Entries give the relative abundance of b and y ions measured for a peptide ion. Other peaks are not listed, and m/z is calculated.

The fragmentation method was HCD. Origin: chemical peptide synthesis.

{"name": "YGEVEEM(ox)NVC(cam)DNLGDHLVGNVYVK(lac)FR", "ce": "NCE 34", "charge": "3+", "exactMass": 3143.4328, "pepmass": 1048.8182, "mz_values": [175.119,221.092,350.135,784.435,1054.568,1153.636,1266.720,1403.779,1575.828], "intensity_values": [35,39,65,20,100,65,30,27,20], "label": ["y1","b2","b3","y5","y8","y9","y10","y11","y13"]}

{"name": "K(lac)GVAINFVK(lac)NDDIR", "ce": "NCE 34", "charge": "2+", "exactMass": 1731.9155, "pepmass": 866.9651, "mz_values": [175.119,258.145,288.203,357.213,403.230,428.250,518.257,541.334,632.300,655.377,766.907,802.446,832.416,901.514,931.484,1078.553,1192.596,1305.680,1376.717,1475.785,1532.807], "intensity_values": [16,38,58,97,13,34,4,5,15,1,3,3,37,1,36,36,100,48,51,8,11], "label": ["y1","b2","y2","b3","y3","b4","y4","b5","y5","b6","y13²⁺","b7","y6","b8","y7","y8","y9","y10","y11","y12","y13"]}

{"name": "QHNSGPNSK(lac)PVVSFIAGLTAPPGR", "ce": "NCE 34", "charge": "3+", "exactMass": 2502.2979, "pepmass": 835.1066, "mz_values": [175.119,213.627,232.140,266.125,311.141,329.193,380.168,426.246,467.200,497.283,511.736,524.221,560.263,598.331,609.797,659.331,702.847,711.415,735.317,768.436,822.349,832.923,839.473,841.485,952.557,1022.465,1099.626,1186.658,1218.586,1285.726,1317.655,1384.795,1404.687,1481.848,1551.755], "intensity_values": [21,1,2,5,2,7,4,100,2,33,6,3,4,47,8,7,4,18,8,78,15,1,70,6,29,45,15,37,6,15,7,2,2,17,2], "label": ["y1","y4²⁺","y2","b2","b6²⁺","y3","b3","y4","b4","y5","b9²⁺","b5","b10²⁺","y6","b11²⁺","b12²⁺","b13²⁺","y7","b7","y8","b8","b15²⁺","y9","y16²⁺","y10","b9","y11","y12","b11","y13","b12","y14","b13","y15","b14"]}

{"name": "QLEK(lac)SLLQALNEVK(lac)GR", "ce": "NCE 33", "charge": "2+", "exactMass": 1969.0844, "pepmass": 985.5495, "mz_values": [175.119,232.140,242.150,371.193,432.257,531.325,571.309,658.341,660.367,771.425,774.410,884.509,887.495,958.532,1086.590,1199.674,1312.758,1399.790,1599.906,1728.949], "intensity_values": [24,27,22,29,28,21,8,5,16,7,45,4,39,89,100,100,46,81,33,24], "label": ["y1","y2","b2","b3","y3","y4","b4","b5","y5","b6","y6","b7","y7","y8","y9","y10","y11","y12","y13","y14"]}

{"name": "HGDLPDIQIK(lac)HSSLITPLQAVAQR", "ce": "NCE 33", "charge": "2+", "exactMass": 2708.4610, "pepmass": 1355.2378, "mz_values": [175.119,195.088,303.178,310.115,374.215,423.199,635.278,748.362,876.421,882.516,983.563,989.505,1096.647,1189.621,1209.731,1296.763,1383.795,1520.854,1720.970], "intensity_values": [36,24,22,100,28,88,74,43,52,88,66,39,38,41,25,30,59,62,33], "label": ["y1","b2","y2","b3","y3","b4","b6","b7","b8","y8","y9","b9","y10","b10","y11","y12","y13","y14","y15"]}

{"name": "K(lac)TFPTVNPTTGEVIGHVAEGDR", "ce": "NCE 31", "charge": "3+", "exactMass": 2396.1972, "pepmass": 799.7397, "mz_values": [174.087,175.119,225.123,290.146,302.171,347.167,392.191,420.702,430.729,449.239,476.210,477.244,479.256,526.778,546.292,547.247,580.303,619.810,646.315,647.340,670.334,673.335,720.857,746.408,769.384,779.412,783.374,826.405,840.396,860.451,875.940,876.452,926.463,953.480,974.990,1026.026,1048.524,1052.548,1058.552,1099.048,1181.591,1216.621,1238.612,1339.660,1345.663,1440.708,1444.732,1537.760,1651.803,1750.872,1751.896,1851.920], "intensity_values": [2,54,1,7,78,32,10,9,2,93,15,10,3,2,7,53,1,11,19,12,17,2,3,13,100,2,35,37,81,4,21,22,13,53,91,1,23,15,3,5,3,1,34,23,1,9,1,41,15,2,1,2], "label": ["y3²⁺","y1","b3²⁺","y2","b2","y3","y7²⁺","y8²⁺","b7²⁺","b3","y4","y9²⁺","b8²⁺","y10²⁺","b4","y5","b10²⁺","y12²⁺","y6","b5","y13²⁺","b12²⁺","y14²⁺","b6","y15²⁺","b14²⁺","y7","y16²⁺","y8","b7","y17²⁺","b16²⁺","y18²⁺","y9","y19²⁺","b19²⁺","y20²⁺","y10","b9","y21²⁺","y11","b11","y12","y13","b12","y14","b13","y15","y16","y17","b16","y18"]}

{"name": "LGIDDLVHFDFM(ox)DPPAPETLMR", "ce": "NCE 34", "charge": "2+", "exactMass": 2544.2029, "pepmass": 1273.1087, "mz_values": [171.113,175.119,399.224,419.243,514.251,520.291,627.335,726.403,746.387,863.462,910.411,914.476,1010.531,1011.529,1125.557,1126.556,1534.688,1535.687,1682.755], "intensity_values": [1,7,2,1,6,3,2,2,7,7,2,4,6,100,4,3,4,3,2], "label": ["b2","y1","b4","y3","b5","y4","b6","b7","y6","b8","y15²⁺","y8","b9","y9","b10","y10","b13","y13","y14"]}

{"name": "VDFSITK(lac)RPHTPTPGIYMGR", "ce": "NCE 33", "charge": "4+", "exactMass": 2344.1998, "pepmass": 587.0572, "mz_values": [175.119,215.103,232.140,263.626,363.181,397.205,518.275,526.244,627.336,639.328,677.859,696.350,705.363,741.885,749.384,776.910,793.403,841.943,853.947,892.467,894.450,910.489,949.009,991.503,992.525,1019.552,1253.664,1354.711], "intensity_values": [52,25,22,9,64,39,4,100,9,21,15,32,17,7,9,21,54,8,37,20,5,13,9,37,35,10,7,8], "label": ["y1","b2","y2","y4²⁺","y3","y7²⁺","b13³⁺","y4","b10²⁺","y5","b11²⁺","y6","b18³⁺","y13²⁺","y19³⁺","b13²⁺","y7","y14²⁺","b15²⁺","y15²⁺","y8","b16²⁺","y16²⁺","y9","y17²⁺","b8","b10","b11"]}